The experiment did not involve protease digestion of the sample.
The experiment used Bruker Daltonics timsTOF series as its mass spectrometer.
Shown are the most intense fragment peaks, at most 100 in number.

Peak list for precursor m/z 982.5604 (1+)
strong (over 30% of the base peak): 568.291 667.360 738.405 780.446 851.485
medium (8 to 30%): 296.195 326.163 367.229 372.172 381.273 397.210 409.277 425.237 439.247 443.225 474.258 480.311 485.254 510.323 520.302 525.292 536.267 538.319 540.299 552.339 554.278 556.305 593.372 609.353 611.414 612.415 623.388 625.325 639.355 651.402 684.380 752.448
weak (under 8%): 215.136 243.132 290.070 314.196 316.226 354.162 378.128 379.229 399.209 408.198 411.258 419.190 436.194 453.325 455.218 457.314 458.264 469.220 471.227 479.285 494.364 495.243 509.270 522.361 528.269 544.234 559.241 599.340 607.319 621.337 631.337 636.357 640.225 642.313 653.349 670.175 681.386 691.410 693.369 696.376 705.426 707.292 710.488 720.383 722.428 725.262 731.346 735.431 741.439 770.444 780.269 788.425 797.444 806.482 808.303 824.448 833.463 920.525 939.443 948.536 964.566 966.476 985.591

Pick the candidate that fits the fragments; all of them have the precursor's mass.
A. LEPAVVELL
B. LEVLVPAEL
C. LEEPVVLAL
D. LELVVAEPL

C

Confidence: 90%
Peak assignments: y3+ = 316.226; y6+ = 611.414; b2+ = 243.132; b3+ = 372.172; b4+ = 469.220; b5+ = 568.291; b6+ = 667.360; b7+ = 780.446; b8+ = 851.485; y7-H2O+ = 722.428; b8-H2O+ = 833.463; a2+ = 215.136; a5+ = 540.299; a7+ = 752.448; parent-H2O+ = 964.566; PVV internal = 296.195; EPV internal = 326.163; PVVL internal = 409.277; EPVV internal = 425.237; PVVLA internal = 480.311